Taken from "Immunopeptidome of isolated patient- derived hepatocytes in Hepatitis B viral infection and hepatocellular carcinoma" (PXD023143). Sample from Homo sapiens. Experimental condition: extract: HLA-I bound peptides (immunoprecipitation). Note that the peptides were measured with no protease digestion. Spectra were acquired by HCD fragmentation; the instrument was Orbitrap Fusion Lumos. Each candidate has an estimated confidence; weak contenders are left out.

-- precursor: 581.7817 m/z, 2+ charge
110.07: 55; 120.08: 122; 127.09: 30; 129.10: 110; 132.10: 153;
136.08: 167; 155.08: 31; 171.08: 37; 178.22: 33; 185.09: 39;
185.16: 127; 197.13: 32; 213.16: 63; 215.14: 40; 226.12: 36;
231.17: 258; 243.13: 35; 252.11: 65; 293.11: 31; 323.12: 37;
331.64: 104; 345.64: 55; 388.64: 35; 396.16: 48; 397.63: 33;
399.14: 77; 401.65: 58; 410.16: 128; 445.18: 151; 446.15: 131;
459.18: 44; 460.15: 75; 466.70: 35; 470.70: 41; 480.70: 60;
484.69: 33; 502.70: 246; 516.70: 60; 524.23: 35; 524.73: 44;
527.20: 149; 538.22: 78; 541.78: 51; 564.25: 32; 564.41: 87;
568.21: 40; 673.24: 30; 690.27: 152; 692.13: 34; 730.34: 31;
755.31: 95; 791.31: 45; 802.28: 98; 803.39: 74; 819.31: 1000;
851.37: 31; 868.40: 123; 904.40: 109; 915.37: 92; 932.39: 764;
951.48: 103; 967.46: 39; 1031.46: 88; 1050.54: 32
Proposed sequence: NHM(ox)QYEIVI (99%)
Mods: oxidation on M3
Molecular formula: C51H79N13O16S
Precursor error: +0.0 ppm
Bond coverage: 7 of 8
Protein's organism: Homo sapiens
Precursor neutral mass: 1161.549 Da
Order not fixed by the main ion series: N1-H2
Fragment annotation:
| m/z | ion |
|---|---|
| 110.07 | imm H |
| 132.10 | y1 |
| 136.08 | imm Y |
| 213.16 | y2-H2O |
| 215.14 | internal EI-CO |
| 231.17 | y2 |
| 243.13 | internal EI |
| 252.11 | b2 |
| 293.11 | internal YE |
| 345.64 | b5^2+ |
| 399.14 | b3 |
| 401.65 | b6-NH3^2+ |
| 410.16 | b6^2+ |
| 466.70 | b7^2+ |
| 527.20 | b4 |
| 568.21 | internal M(ox)QYE |
| 673.24 | b5-NH3 |
| 690.27 | b5 |
| 755.31 | b6-CH4SO |
| 791.31 | a6 |
| 802.28 | b6-NH3 |
| 819.31 | b6 |
| 868.40 | b7-CH4SO |
| 904.40 | a7 |
| 915.37 | b7-NH3 |
| 932.39 | b7 |
| 967.46 | b8-CH4SO |
| 1031.46 | b8 |